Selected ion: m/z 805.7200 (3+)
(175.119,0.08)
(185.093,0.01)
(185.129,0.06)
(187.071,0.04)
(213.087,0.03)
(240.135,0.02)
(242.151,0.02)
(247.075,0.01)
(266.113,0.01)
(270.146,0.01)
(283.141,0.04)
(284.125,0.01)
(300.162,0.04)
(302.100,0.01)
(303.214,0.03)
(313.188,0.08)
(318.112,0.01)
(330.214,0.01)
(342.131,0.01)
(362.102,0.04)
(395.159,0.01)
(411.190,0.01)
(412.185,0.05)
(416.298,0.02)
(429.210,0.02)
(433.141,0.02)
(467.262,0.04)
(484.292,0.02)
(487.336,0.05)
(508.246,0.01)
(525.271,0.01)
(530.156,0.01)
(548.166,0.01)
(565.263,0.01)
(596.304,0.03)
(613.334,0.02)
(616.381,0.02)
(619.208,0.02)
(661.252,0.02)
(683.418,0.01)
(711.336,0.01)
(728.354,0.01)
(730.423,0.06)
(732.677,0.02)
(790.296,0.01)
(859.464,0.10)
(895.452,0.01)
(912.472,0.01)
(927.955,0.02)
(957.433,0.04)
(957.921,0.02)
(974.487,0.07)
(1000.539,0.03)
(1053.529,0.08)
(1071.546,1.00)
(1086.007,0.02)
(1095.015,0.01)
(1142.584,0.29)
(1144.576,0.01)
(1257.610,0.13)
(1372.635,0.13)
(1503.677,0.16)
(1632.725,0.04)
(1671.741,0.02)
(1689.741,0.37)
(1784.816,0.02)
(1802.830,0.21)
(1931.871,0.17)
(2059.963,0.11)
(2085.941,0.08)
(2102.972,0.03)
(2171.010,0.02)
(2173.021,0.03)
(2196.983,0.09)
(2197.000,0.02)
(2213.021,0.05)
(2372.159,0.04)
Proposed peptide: AIQK(carb)ELGEMDDAPDENEALKR
Chance of being right: 90%
PTMs: carbamylation on K4
Intensity explained: 83%
Bonds covered: 19 of 20
Observed mass: 2414.138 Da
Order taken from the database: A1-I2
Peak annotations: y1 = 175.12, internal-PD-CO = 185.09, b2 = 185.13, internal-GE = 187.07, internal-PD = 213.09, internal-IQ = 242.15, internal-MD = 247.08, internal-DAP = 284.13, internal-DDA = 302.10, y2 = 303.21, b3 = 313.19, internal-GEM = 318.11, internal-PDE = 342.13, internal-MDD = 362.10, y3 = 416.30, internal-QK(carb)E = 429.21, internal-GEMD = 433.14, b4-NH3 = 467.26, b4 = 484.29, y4 = 487.34, b5-NH3 = 596.30, b5 = 613.33, y5 = 616.38, y6 = 730.42, y7 = 859.46, b8-NH3 = 895.45, y17-H2O^2+ = 957.43, y17-NH3^2+ = 957.92, y8 = 974.49, y9-H2O = 1053.53, y9 = 1071.55, y10 = 1142.58, y11 = 1257.61, y12 = 1372.64, y13 = 1503.68, y14 = 1632.73, y15-H2O = 1671.74, y15 = 1689.74, y16-H2O = 1784.82, y16 = 1802.83, y17 = 1931.87, y18-NH3 = 2085.94, y18 = 2102.97, y19-H2O = 2213.02

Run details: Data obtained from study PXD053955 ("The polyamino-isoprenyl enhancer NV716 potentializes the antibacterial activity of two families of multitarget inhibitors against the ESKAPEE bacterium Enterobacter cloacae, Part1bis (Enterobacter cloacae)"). The sample was prepared from Enterobacter cloacae. Experimental condition: strain: ATCC 23355; material: cell lysate; extract: streptavidin enrichment of click-labelled proteins. Peptides were produced with trypsin as the protease. Instrument | Q Exactive Plus. Processing: isotope clusters collapsed and converted to charge 1; other peaks left as measured.